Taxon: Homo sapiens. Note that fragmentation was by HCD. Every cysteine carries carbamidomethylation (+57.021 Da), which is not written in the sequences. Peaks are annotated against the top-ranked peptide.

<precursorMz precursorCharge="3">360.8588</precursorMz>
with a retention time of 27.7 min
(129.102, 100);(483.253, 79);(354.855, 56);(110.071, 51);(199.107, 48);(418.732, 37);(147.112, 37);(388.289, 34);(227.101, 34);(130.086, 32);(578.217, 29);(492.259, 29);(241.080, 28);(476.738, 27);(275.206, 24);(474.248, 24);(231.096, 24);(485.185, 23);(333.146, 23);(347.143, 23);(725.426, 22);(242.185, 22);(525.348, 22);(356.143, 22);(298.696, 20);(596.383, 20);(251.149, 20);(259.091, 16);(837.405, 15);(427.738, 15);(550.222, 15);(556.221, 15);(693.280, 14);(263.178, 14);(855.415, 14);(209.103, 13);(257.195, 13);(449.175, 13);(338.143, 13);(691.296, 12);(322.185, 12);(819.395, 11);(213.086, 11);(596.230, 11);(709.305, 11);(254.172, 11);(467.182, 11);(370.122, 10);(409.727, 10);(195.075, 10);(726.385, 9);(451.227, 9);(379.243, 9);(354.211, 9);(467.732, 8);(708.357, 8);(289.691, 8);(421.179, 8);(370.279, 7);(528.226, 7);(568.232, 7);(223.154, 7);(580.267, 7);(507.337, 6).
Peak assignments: y1 +K at 147.112; y2 +K at 275.206; y3 +L at 388.289; y4 +H at 525.348; y4(2+) at 263.178; y5 +A at 596.383; y5(2+) at 298.696; y6 +E at 725.426; y7(2+) +E at 427.738; y8(2+) +E at 492.259; b2 +PE at 227.101; b3 +E at 356.143; b4 +E at 485.185; b5 +A at 556.221; b6 +H at 693.280; b6(2+) at 347.143; b8(2+) +LK at 467.732; y1-18 at 129.102; y1-17 at 130.086; y2-18 at 257.195; y3-18 at 370.279; y4-18 at 507.337; y6-18(2+) at 354.211; y7-18(2+) at 418.732; y8-18(2+) at 483.253; a2 at 199.107; a5 at 528.226; parent-18(3+) at 354.855; int. AH at 209.103; int. HL-28 at 223.154; int. EE-28 at 231.096; int. EE-18 at 241.080; int. LK at 242.185; int. HL at 251.149; int. EE at 259.091; int. AHL at 322.185; int. EAH at 338.143; int. HLK at 379.243; int. EAHL at 451.227; int. EEAH at 467.182; imm. H at 110.071
Top hit: PEEEAHLKK
Match probability: 0.99
Other possibilities: nothing close
Modifications: none; Chemical formula: C47H77N13O16; Theoretical neutral mass: 1079.5611 Da; Share of listed intensity explained: 77%; Bonds covered: 8 of 8; Precursor neutral mass: 1079.555 Da